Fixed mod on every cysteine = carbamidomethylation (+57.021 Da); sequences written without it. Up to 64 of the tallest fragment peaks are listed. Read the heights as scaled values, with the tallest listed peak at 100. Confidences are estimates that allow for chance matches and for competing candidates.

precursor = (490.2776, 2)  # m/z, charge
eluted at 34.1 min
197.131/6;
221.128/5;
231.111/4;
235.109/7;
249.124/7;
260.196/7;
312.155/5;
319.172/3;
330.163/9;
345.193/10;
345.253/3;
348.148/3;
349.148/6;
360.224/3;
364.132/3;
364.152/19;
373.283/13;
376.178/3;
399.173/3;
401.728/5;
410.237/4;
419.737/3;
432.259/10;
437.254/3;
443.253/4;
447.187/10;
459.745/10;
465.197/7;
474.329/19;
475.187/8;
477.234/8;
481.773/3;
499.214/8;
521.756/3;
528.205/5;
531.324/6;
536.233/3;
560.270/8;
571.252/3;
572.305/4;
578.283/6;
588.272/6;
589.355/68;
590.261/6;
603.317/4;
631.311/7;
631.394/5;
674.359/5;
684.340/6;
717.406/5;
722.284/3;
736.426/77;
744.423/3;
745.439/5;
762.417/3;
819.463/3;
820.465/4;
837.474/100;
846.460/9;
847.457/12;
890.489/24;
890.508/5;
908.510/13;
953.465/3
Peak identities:
- y2 +LK, 260.196
- y3 +I, 373.283
- y4 +T, 474.329
- y5 +D, 589.355
- y6 +F, 736.426
- y7 +T, 837.474
- y8 +A, 908.510
- y7-H2O, 819.463
- y7-H2O(2+), 410.237
- internal TF-CO, 221.128
- internal TF-H2O, 231.111
- internal TF, 249.124
- internal TFD, 364.152
- internal DTIL, 443.253
- internal TFDT, 465.197
- internal FDTI, 477.234
Best match: AATFDTILK
Chance of being right: 0.99
Calculated monoisotopic mass: 978.5386 Da; Precursor mass error: +2.1 ppm; Matched intensity: 56%; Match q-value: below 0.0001; Source protein: PyrC-1, dihydroorotase, multifunctional complex type protein (pyrC-1, Q57E74); Protein positions: 2-10

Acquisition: The sample is from Brucella abortus. Sample details: material: cell lysate; extract: Strep-tag affinity pull-down of MpcA (MagStrep XT beads). Enzyme used for proteolysis: trypsin. Analysis was carried out on timsTOF Pro.